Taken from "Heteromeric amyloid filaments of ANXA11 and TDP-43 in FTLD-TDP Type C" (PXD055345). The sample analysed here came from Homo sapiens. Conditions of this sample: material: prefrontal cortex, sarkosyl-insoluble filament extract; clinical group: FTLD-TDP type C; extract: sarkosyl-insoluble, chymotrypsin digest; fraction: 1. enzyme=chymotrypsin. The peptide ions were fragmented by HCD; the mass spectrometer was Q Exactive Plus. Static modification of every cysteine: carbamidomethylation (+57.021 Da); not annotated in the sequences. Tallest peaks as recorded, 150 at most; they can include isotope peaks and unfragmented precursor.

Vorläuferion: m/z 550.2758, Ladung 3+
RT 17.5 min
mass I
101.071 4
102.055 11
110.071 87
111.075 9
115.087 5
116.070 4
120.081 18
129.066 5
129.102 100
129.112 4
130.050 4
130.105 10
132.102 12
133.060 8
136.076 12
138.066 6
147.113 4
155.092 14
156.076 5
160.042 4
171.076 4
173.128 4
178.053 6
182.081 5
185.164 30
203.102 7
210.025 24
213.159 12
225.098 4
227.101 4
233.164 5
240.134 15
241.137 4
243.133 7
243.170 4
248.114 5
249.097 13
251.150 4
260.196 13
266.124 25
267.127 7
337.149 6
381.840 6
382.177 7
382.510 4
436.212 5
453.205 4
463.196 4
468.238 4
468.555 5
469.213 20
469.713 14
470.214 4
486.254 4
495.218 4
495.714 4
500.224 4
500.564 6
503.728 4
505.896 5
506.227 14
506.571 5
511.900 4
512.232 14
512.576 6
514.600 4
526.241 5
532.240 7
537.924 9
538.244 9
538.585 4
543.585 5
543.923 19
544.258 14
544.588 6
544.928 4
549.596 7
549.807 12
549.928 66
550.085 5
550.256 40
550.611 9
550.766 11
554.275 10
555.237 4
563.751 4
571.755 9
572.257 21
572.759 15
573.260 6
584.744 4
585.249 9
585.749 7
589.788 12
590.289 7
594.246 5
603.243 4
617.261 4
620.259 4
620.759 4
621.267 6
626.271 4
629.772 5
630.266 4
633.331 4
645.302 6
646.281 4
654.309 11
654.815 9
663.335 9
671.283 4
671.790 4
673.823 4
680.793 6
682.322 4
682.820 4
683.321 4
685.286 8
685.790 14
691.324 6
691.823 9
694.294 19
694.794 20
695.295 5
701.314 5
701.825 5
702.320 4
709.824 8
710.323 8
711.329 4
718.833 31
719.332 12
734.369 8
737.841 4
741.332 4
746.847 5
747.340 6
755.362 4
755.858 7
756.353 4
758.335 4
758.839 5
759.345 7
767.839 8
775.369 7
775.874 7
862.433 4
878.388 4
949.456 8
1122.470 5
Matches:
1. VLEEASASQAGSRKES, firm
Modified residues: none
Molecular formula: C66H113N21O28
Error: -0.5 ppm
Cleavages seen: 9 of 15
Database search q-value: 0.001
Taxon: Homo sapiens
Observed mass: 1647.806 Da
Identified fragments: 718.833 = y14++, 185.164 = a2, 213.159 = b2, 719.332 = y14++ 13C, 589.788 = y12++, 654.309 = y13++, 102.055 = immonium E, 554.275 = y11++, 654.815 = y13++ 13C, 663.335 = y6, 710.323 = y14-NH3++, 709.824 = y14-H2O++, 734.369 = y7, 949.456 = y9, 590.289 = y12++ 13C, 775.369 = y15++, 775.874 = y15++ 13C, 645.302 = y13-H2O++, 862.433 = y8, 101.071 = immonium Q, 129.112 = immonium R